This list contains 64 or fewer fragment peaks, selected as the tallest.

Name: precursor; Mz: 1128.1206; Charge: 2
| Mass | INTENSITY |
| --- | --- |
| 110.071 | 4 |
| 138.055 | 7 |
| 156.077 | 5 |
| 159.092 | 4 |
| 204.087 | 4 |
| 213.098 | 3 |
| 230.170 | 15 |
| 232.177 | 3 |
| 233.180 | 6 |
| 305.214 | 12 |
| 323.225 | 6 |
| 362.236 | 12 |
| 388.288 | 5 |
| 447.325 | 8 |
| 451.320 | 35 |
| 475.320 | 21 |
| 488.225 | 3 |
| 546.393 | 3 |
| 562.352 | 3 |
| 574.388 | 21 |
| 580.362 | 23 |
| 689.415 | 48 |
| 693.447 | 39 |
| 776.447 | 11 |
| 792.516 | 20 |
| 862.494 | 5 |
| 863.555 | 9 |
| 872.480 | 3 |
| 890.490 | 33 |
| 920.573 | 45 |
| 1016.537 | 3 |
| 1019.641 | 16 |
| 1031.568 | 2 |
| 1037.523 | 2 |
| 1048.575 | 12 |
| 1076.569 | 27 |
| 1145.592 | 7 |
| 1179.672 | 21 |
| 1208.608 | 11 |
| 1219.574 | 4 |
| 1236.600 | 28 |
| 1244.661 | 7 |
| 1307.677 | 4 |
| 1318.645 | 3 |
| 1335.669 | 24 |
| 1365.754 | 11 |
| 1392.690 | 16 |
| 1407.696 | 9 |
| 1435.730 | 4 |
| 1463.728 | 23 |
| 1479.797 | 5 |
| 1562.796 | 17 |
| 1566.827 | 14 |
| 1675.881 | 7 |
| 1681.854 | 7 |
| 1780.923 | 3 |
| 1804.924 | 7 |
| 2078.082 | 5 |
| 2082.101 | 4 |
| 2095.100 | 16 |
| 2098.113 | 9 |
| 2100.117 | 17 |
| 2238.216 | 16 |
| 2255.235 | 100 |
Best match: (tmtpro)-GLVDSNWC(cam)VGAVLEK(tmtpro) (99%)
Mods: a TMTpro tag on the N-terminus, carbamidomethylation on C8 and a TMTpro tag on K15
Theoretical neutral mass: 2254.2277 Da
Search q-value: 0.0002
Ions assigned: 2255.235 prec, 689.415 b4, 920.573 y6, 693.447 y3, 451.320 y1, 890.490 b6, 1236.600 b8, 1076.569 b7, 1335.669 b9, 580.362 y2, 1463.728 b11, 475.320 b2, 574.388 b3, 1179.672 y8, 792.516 y4, 1562.796 b12, 1019.641 y7, 1392.690 b10, 1566.827 y11, 305.214 cleaved tag, 1048.575 a7, 362.236 b1, 1208.608 a8, 776.447 b5, 1365.754 y9, 863.555 y5, 447.325 a2, 1675.881 b13, 1681.854 y12, 1804.924 b14, 1479.797 y10, 862.494 a6, 159.092 imm(W), 1307.677 a9, 1435.730 a11, 1219.574 b8-NH3, 1780.923 y13, 546.393 a3, 872.480 b6-H2O, 562.352 y2-H2O, 1318.645 b9-NH3

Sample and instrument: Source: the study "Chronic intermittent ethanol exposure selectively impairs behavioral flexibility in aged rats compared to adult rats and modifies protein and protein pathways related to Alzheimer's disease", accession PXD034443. Organism of origin: Rattus norvegicus. Conditions of this sample: material: hippocampus; time: young adult (8 weeks old at start); tmt mix: ethanol gavage and water gavage rats; fraction: 8. The peptides result from digestion with trypsin. Acquisition was done on Q Exactive HF.